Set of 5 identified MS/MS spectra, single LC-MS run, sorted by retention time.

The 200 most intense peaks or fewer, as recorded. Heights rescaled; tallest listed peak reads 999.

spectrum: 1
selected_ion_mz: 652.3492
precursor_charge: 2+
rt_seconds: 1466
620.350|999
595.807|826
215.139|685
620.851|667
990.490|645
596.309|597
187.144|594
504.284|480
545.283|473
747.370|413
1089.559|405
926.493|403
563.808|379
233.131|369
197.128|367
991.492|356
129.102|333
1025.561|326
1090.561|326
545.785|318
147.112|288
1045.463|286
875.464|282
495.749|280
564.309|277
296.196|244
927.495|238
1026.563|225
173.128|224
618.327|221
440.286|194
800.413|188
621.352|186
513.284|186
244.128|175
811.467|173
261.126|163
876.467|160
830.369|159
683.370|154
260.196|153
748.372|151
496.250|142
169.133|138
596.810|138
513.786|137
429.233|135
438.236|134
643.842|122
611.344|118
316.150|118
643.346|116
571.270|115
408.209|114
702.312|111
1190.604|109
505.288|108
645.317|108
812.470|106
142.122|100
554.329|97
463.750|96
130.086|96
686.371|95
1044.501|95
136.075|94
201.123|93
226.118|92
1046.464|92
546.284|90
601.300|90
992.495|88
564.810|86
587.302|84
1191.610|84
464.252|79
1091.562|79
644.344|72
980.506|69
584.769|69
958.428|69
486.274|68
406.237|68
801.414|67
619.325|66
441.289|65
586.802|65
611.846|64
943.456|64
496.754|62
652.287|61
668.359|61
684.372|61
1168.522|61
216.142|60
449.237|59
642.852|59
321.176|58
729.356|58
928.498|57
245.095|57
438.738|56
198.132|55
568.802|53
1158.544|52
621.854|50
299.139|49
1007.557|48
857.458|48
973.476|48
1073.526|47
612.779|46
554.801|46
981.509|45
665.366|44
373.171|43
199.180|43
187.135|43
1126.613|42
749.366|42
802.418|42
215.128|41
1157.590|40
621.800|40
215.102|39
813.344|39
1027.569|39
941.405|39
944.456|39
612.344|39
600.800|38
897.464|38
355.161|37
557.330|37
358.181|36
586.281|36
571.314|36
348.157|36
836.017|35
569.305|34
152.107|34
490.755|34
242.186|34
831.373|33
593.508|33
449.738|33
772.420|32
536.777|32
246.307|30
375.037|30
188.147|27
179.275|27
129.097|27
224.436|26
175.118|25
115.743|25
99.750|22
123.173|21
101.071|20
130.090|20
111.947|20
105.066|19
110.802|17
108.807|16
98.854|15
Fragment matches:
y1: 147.112
y2: 260.196
y4: 504.284
y5: 618.327
y6: 747.370
y7: 875.464
y7++: 438.236
y8: 990.490
y8++: 495.749
y9: 1089.559
y9++: 545.283
y10: 1190.604
y10++: 595.807
b2: 215.139
b4: 429.233
b5: 557.330
b6: 686.371
b7: 800.413
b8: 897.464
b8++: 449.237
b9: 1044.501
b10: 1157.590
y1-H2O: 129.102
y1-NH3: 130.086
y2-H2O: 242.186
y4-CH4SO: 440.286
y4-H2O: 486.274
y5-CH4SO: 554.329
y5-NH3: 601.300
y6-CH4SO: 683.370
y6-H2O: 729.356
y7-CH4SO: 811.467
y7-H2O: 857.458
y7-CH4SO++: 406.237
y8-CH4SO: 926.493
y8-CH4SO++: 463.750
y9-CH4SO: 1025.561
y9-CH4SO++: 513.284
y10-CH4SO: 1126.613
y10-CH4SO++: 563.808
y10-H2O++: 586.802
b2-H2O: 197.128
b3-H2O: 296.196
b6-H2O: 668.359
b9-CH4SO: 980.506
a2: 187.144
a7: 772.420
parent-CH4SO++: 620.350
parent-H2O++: 643.346
int. TV-CO: 173.128
int. TV: 201.123
int. VD: 215.102
int. DK: 244.128
int. PM(+15.99): 245.095
int. TVD: 316.150
int. DKE-H2O: 355.161
int. PM(+15.99)L: 358.181
int. DKE: 373.171
a2 M+1: 188.147
b2-H2O M+1: 198.132
b2 M+1: 216.142
y7++ M+1: 438.738
y4-CH4SO M+1: 441.289
b8++ M+1: 449.738
y8-CH4SO++ M+1: 464.252
y8++ M+1: 496.250
y8++ M+2: 496.754
y4 M+1: 505.288
y9-CH4SO++ M+1: 513.786
y9++ M+1: 545.785
y9++ M+2: 546.284
y10-CH4SO++ M+1: 564.309
y10-CH4SO++ M+2: 564.810
y10-H2O++ M+1: 587.302
y10++ M+1: 596.309
y10++ M+2: 596.810
y5 M+1: 619.325
parent-CH4SO++ M+1: 620.851
parent-CH4SO++ M+2: 621.352
parent-CH4SO++ M+3: 621.854
parent-H2O++ M+1: 643.842
parent-H2O++ M+2: 644.344
y6-CH4SO M+1: 684.372
y6 M+1: 748.372
b7 M+1: 801.414
b7 M+2: 802.418
y7-CH4SO M+1: 812.470
y7 M+1: 876.467
y8-CH4SO M+1: 927.495
y8-CH4SO M+2: 928.498
b9-CH4SO M+1: 981.509
y8 M+1: 991.492
y8 M+2: 992.495
y9-CH4SO M+1: 1026.563
y9-CH4SO M+2: 1027.569
y9 M+1: 1090.561
y9 M+2: 1091.562
y10 M+1: 1191.610
Top hit: ITVDKENPM(+15.99)LK [confident, 99%]
Probably mixed in: M(+15.99)LSQQMYSSSK, charge 2, m/z 653.29; its peaks: b2 261.126, y3 321.176, b3 348.157, y4 408.209, y5 571.270, y6 702.312, y7 830.369, y8 958.428, y9 1045.463, y10 1158.544

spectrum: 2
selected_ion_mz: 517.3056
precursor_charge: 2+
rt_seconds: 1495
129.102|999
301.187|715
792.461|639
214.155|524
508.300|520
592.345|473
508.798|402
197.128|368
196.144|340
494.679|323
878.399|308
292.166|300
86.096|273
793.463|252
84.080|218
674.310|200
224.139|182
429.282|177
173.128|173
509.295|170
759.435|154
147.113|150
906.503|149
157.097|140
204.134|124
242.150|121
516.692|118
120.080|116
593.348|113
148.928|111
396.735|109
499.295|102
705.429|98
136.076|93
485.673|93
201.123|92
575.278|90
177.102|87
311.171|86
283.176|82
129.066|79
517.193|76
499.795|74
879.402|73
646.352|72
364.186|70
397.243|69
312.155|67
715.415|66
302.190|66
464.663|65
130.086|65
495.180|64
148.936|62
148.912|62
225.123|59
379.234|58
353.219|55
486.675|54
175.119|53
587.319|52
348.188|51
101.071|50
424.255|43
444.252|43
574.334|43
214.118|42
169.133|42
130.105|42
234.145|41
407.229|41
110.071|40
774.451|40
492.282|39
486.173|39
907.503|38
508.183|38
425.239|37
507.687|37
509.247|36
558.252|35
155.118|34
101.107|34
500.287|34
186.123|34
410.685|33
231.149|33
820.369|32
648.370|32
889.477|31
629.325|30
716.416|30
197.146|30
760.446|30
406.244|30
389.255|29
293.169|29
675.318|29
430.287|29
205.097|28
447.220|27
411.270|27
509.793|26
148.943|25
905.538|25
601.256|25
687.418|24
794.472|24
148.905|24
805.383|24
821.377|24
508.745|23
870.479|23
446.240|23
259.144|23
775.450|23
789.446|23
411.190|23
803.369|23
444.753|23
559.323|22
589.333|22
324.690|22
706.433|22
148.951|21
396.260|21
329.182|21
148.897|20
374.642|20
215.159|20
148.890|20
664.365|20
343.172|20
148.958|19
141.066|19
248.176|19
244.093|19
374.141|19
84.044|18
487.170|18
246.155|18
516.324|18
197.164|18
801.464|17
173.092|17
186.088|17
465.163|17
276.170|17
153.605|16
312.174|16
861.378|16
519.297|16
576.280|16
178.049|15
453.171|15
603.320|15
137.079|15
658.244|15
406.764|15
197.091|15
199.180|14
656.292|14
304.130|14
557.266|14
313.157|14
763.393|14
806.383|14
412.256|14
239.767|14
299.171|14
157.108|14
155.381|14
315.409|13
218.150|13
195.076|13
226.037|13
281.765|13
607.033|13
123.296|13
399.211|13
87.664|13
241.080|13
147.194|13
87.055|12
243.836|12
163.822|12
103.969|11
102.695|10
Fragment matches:
y1: 147.113
y2: 204.134
y3: 301.187
y4: 429.282
y5: 592.345
y6: 705.429
y6++: 353.219
y7: 792.461
y7++: 396.735
y8: 905.538
b2: 242.150
b3: 329.182
b8++: 444.252
y1-H2O: 129.102
y1-NH3: 130.086
y2-H2O: 186.123
y3-H2O: 283.176
y4-H2O: 411.270
y4-NH3: 412.256
y7-H2O: 774.451
b2-H2O: 224.139
b2-NH3: 225.123
b3-H2O: 311.171
b3-NH3: 312.155
b4-H2O: 424.255
b4-NH3: 425.239
b5-H2O: 587.319
b6-H2O: 715.415
b7-NH3++: 407.229
b8-NH3: 870.479
a1: 101.071
a2: 214.155
parent-H2O++: 508.300
int. IS-CO: 173.128
int. IS: 201.123
int. YK: 292.166
int. SIY: 364.186
int. YKPG: 446.240
int. SIYK: 492.282
imm. Q-NH3: 84.044
imm. K-NH3: 84.080
imm. L/I: 86.096
imm. K: 101.107
imm. Y: 136.076
y1-H2O M+1: 130.105
imm. Y M+1: 137.079
a2 M+1: 215.159
int. YK M+1: 293.169
y3 M+1: 302.190
b3-H2O M+1: 312.174
b3-NH3 M+1: 313.157
y4 M+1: 430.287
b8++ M+1: 444.753
parent-H2O++ M+1: 508.798
parent-H2O++ M+2: 509.295
parent-H2O++ M+3: 509.793
y5 M+1: 593.348
y6 M+1: 706.433
b6-H2O M+1: 716.416
y7-H2O M+1: 775.450
y7 M+1: 793.463
y7 M+2: 794.472
Top hit: QISIYKPGK [confident, 99%]
Probably mixed in: KFLQGINSK, charge 2, m/z 517.80; its peaks: y2 234.145, b2 276.170, y3 348.188, b3 389.255, b5 574.334, y6 646.352, b6 687.418, y7 759.435, b7 801.464, y8 906.503

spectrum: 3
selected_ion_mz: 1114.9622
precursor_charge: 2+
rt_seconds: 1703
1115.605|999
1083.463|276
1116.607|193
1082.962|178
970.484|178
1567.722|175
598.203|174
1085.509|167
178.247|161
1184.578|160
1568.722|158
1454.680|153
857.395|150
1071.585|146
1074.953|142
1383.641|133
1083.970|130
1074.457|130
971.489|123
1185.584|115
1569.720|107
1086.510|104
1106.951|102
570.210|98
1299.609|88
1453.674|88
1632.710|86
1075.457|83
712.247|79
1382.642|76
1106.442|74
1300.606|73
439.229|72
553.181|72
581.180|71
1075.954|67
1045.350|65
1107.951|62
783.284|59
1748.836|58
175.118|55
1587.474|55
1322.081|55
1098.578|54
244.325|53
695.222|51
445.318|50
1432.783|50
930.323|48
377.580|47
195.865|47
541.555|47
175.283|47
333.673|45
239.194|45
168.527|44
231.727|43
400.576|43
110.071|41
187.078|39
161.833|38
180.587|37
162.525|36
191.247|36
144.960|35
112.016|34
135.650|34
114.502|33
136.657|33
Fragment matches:
y1: 175.118
y3: 439.229
y7: 857.395
y8: 970.484
y9: 1085.509
y10: 1184.578
y11: 1299.609
b5: 598.203
b6: 712.247
b7: 783.284
b8: 930.323
b9: 1045.350
y12-CH4SO: 1382.642
y13-CH4SO: 1453.674
y14-CH4SO: 1567.722
b5-NH3: 581.180
b6-NH3: 695.222
a5: 570.210
parent-CH4SO++: 1082.962
parent-NH3++: 1106.442
imm. H: 110.071
y8 M+1: 971.489
parent-CH4SO++ M+1: 1083.463
parent-CH4SO++ M+2: 1083.970
y9 M+1: 1086.510
parent-NH3++ M+1: 1106.951
y10 M+1: 1185.584
y11 M+1: 1300.606
y13-CH4SO M+1: 1454.680
y14-CH4SO M+1: 1568.722
y14-CH4SO M+2: 1569.720
Top hit: C(+57.02)ENGHNAM(+15.99)DVDLSTTETYR [confident, 99%]

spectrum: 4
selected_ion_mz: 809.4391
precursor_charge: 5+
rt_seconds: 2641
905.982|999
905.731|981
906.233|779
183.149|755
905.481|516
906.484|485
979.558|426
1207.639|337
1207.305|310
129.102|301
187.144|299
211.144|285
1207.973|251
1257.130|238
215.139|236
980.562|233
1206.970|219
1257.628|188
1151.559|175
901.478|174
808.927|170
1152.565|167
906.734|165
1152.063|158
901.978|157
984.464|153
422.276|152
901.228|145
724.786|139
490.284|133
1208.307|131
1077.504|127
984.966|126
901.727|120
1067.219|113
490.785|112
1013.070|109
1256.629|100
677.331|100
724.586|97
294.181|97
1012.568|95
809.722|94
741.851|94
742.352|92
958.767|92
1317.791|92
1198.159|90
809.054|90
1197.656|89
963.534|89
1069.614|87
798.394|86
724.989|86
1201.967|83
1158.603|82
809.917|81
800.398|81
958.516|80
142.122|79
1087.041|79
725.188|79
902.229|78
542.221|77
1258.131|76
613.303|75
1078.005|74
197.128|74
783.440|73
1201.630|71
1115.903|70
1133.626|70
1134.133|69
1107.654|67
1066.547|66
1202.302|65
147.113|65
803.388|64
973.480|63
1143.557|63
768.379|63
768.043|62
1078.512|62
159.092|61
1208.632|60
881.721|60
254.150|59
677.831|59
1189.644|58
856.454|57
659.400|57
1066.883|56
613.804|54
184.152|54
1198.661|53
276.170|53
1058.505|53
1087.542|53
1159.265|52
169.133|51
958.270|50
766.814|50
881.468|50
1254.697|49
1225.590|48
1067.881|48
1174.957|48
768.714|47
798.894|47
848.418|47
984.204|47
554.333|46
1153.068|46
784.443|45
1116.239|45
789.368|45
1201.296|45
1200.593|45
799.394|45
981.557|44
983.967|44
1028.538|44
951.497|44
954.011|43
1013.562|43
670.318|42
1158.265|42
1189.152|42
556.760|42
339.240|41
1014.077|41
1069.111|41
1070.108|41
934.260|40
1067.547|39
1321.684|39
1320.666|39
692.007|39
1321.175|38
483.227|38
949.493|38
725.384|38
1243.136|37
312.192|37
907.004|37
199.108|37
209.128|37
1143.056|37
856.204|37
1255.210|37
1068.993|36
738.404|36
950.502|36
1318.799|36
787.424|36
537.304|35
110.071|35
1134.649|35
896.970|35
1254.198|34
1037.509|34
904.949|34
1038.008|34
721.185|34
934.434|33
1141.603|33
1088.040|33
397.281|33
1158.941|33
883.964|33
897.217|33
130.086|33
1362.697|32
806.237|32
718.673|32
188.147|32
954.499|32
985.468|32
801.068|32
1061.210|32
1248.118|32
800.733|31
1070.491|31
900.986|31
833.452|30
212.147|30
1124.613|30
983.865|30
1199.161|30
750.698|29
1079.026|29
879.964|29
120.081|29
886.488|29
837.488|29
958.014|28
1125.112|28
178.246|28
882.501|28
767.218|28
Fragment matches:
y1: 147.113
y3: 422.276
y4: 537.304
y6: 783.440
y7: 882.501
y8: 979.558
y8++: 490.284
y9: 1107.654
y9++: 554.333
y11: 1317.791
y11++: 659.400
y14++: 837.488
y17++: 1012.568
y18++: 1069.111
y19++: 1133.626
y20++: 1197.656
y21++: 1254.198
y25+++: 983.865
y31+++: 1206.970
b2: 215.139
b3: 312.192
y1-H2O: 129.102
y1-NH3: 130.086
y20-NH3++: 1189.152
b2-H2O: 197.128
b3-H2O: 294.181
b8-H2O: 833.452
a2: 187.144
int. PIK: 339.240
int. PTNND: 542.221
int. PTNNDK: 670.318
imm. H: 110.071
imm. F: 120.081
a2 M+1: 188.147
y8++ M+1: 490.785
y6 M+1: 784.443
y8 M+1: 980.562
y8 M+2: 981.557
y25+++ M+1: 984.204
y17++ M+1: 1013.070
y18++ M+1: 1069.614
y18++ M+2: 1070.108
y19++ M+1: 1134.133
y20-NH3++ M+1: 1189.644
y20++ M+1: 1198.159
y20++ M+2: 1198.661
y20++ M+3: 1199.161
y31+++ M+1: 1207.305
y31+++ M+2: 1207.639
y31+++ M+3: 1207.973
y21++ M+1: 1254.697
y11 M+1: 1318.799
Top hit: ITPIPTNNDKHSAFLQEIVNHQVEPIKPVFVDFKK [probable, 90%]

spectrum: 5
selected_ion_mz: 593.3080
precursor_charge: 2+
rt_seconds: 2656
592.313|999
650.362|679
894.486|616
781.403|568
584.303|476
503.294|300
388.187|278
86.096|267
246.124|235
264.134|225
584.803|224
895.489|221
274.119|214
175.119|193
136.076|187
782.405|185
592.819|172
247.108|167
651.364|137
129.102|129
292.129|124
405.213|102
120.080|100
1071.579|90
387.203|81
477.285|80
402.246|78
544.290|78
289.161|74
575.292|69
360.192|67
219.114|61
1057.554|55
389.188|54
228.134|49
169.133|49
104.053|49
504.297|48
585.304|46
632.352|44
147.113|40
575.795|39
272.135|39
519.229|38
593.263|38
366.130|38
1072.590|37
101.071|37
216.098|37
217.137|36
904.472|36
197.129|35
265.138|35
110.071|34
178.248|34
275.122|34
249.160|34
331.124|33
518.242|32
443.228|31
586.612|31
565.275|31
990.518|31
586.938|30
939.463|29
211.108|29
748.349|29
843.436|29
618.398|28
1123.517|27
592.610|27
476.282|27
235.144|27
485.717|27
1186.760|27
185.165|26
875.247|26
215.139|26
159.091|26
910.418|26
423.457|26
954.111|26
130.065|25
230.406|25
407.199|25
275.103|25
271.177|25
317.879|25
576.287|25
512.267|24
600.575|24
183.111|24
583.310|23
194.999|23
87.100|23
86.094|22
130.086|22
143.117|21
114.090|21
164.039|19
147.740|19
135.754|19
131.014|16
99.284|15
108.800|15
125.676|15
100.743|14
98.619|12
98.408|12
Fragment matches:
y1: 175.119
y2: 289.161
y3: 402.246
y4: 503.294
y5: 650.362
y6: 781.403
y7: 894.486
y8: 1057.554
b2: 292.129
b3: 405.213
y2-NH3: 272.135
y5-H2O: 632.352
b2-H2O: 274.119
b2-NH3: 275.103
b3-H2O: 387.203
b3-NH3: 388.187
b4-H2O: 518.242
b4-NH3: 519.229
a1: 101.071
a2: 264.134
parent-H2O++: 584.303
int. TL-H2O: 197.129
int. TL: 215.139
int. LN: 228.134
imm. L/I: 86.096
imm. M: 104.053
imm. F: 120.080
imm. Y: 136.076
imm. L/I M+1: 87.100
a2 M+1: 265.138
b2-H2O M+1: 275.122
b3-NH3 M+1: 389.188
y4 M+1: 504.297
parent-H2O++ M+1: 584.803
parent-H2O++ M+2: 585.304
y5 M+1: 651.364
y6 M+1: 782.405
y7 M+1: 895.489
Top hit: QYLMFTLNR [confident, 99%]

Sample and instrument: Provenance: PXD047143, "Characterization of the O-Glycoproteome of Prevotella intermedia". organism=Prevotella intermedia ATCC 25611 = DSM 20706. The protease here was trypsin. Data were collected on Orbitrap Fusion Lumos.